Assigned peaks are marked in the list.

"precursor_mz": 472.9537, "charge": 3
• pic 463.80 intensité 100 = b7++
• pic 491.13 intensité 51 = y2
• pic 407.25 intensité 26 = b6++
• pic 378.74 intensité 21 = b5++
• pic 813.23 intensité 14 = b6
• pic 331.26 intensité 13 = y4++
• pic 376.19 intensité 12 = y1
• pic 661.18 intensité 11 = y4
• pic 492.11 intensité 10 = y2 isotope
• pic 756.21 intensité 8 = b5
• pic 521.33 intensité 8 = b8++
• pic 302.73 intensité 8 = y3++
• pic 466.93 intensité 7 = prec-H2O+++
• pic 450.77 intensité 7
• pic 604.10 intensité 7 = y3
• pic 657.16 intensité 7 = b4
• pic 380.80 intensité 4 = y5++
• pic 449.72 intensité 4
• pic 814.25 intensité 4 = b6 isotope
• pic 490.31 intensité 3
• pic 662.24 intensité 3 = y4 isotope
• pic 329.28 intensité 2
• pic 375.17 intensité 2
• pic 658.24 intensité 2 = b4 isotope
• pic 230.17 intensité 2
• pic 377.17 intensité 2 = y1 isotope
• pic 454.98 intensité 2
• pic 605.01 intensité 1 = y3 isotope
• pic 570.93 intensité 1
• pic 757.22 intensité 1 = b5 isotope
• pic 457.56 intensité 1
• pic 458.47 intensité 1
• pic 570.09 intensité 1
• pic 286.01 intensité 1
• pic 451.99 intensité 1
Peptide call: (+229.16)-VAEQVGIDK(+229.16)
Reliability: 99%
Other contenders: none
Modifications: a TMT 6/10/11-plex tag on the N-terminus and a TMT 6/10/11-plex tag on K9; Elemental formula: C57[13C]8H111N13[15N]2O19; Calculated monoisotopic mass: 1415.8390 Da; Error: +0.2 ppm; Explained intensity: 92%; Cleavages seen: 5 of 8; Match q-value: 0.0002; Taxon: Mus musculus; Precursor neutral mass: 1415.839 Da

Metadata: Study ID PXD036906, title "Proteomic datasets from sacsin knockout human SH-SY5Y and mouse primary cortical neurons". Sample origin: Mus musculus. enzyme=trypsin. The technique used to fragment the peptides was CID. Expect fragment mass errors of up to 0.5 m/z.